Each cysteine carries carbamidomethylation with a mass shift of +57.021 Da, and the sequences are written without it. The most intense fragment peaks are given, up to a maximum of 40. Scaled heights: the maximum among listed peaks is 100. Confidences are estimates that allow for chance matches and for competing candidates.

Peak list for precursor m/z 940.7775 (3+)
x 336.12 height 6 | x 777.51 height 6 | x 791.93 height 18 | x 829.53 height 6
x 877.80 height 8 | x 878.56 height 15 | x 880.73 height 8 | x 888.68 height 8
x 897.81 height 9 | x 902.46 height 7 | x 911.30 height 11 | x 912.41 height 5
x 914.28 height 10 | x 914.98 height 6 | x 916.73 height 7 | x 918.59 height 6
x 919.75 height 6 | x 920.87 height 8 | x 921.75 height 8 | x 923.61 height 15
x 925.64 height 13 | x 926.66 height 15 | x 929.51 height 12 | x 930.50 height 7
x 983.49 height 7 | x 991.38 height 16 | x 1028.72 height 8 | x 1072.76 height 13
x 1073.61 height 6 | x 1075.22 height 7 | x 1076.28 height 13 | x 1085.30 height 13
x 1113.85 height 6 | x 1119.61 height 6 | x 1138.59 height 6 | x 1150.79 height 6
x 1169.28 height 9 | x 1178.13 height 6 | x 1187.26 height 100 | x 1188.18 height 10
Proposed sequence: YGDLPMYIISNGIDDGLHAEDDQLR
Posterior probability: 0.90
Modified residues: none
Molecular formula: C122H186N32O43S
Matched intensity: 12%
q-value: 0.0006
Protein: Klotho (KL, Q9UEF7)
Taxon: Homo sapiens
Residues the ladder does not order: Y1-D3, L4-M6, S10-L17, H18-R25
Peak identities: y18++ = 991.38, y19++ = 1072.76, y16++ = 877.80, y8+ = 983.49, b17++ = 919.75, b3+ = 336.12

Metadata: Organism of origin: Homo sapiens. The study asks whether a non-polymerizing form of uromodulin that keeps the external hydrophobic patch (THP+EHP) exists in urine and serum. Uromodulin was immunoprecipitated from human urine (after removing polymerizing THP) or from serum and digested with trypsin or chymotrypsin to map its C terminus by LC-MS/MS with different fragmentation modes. Conditions of this sample: method: Orbitrap Fusion Lumos, trypsin digest, CID. Protease: trypsin. Fragmentation used: CID. Fragment masses are of low resolution, good to about 0.5 m/z.